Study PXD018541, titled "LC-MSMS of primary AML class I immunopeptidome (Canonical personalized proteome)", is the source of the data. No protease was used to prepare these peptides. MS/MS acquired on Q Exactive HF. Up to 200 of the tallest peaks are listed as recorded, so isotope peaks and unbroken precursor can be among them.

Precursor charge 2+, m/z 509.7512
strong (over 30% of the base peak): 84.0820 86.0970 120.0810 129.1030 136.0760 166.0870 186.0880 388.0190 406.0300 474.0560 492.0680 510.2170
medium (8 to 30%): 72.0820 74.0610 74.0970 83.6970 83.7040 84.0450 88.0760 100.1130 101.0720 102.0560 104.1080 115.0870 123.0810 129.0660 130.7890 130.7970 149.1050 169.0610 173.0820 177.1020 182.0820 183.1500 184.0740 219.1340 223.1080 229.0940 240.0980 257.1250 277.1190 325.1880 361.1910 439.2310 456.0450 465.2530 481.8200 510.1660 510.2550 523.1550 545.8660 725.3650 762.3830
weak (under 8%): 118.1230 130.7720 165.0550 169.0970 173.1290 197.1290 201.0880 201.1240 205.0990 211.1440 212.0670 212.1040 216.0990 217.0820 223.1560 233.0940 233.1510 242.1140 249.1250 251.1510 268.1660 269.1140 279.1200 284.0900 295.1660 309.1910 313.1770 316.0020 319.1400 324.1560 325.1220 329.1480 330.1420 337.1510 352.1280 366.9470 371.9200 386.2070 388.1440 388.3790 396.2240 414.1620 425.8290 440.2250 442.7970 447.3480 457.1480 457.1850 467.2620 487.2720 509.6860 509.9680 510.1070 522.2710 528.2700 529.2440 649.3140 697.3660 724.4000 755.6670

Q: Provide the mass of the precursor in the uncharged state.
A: The m/z less the proton mass (1.00728), all multiplied by 2, is 1017.488 Da.

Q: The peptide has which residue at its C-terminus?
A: F (phenylalanine).

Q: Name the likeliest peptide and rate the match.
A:
1) GQAPINNTGF 0.99

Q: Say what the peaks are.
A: 74.06 imm(T), 84.05 imm(Q-17), 86.10 imm(L/I), 101.07 imm(Q), 120.08 imm(F), 166.09 y1, 169.06 b2-17, 186.09 b2, 205.10 y2-18, 223.11 y2, 240.10 b3-17, 257.13 b3, 324.16 y3, 325.19 internal-PIN, 330.14 internal-NNT, 337.15 b4-17, 396.22 internal-APIN, 439.23 internal-PINN, 467.26 b5, 762.38 y7